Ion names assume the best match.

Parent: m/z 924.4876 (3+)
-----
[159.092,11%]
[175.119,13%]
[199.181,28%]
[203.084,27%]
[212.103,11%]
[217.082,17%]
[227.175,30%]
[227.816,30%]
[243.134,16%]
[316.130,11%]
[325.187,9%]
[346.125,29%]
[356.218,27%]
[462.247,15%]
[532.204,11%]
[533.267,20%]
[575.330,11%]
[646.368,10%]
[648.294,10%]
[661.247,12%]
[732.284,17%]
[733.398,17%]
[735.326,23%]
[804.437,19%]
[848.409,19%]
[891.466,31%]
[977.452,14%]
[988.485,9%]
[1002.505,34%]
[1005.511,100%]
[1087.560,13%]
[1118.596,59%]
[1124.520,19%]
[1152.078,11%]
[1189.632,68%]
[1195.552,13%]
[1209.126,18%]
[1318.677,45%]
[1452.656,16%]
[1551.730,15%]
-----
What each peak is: y1 +R at 175.119, y5 at 533.267, y6 +D at 648.294, y7 +S at 735.326, y8 +L at 848.409, y9 +E at 977.452, y10 +F at 1124.520, y11 +A at 1195.552, y13 +EQ at 1452.656, y14 +V at 1551.730, y18^2+ at 1002.505, y20^2+ +GL at 1087.560, y21^2+ +E at 1152.078, b2 +IL at 227.175, b3 +E at 356.218, a2 at 199.181, internal LPN at 325.187
First choice: ILEIEGLPNLKVEQAFELSDASAER (almost certain)
Elemental formula: C122H199N31O42 | Share of listed intensity explained: 35% | Bond coverage: 15 of 24 | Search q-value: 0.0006 | Neutral mass: 2770.441 Da | Residues the ladder does not order: G6-L7, P8-K11, E13-Q14, A21-E24

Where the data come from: Proteins were proteolysed with trypsin. Spectra from Orbitrap Exploris 240.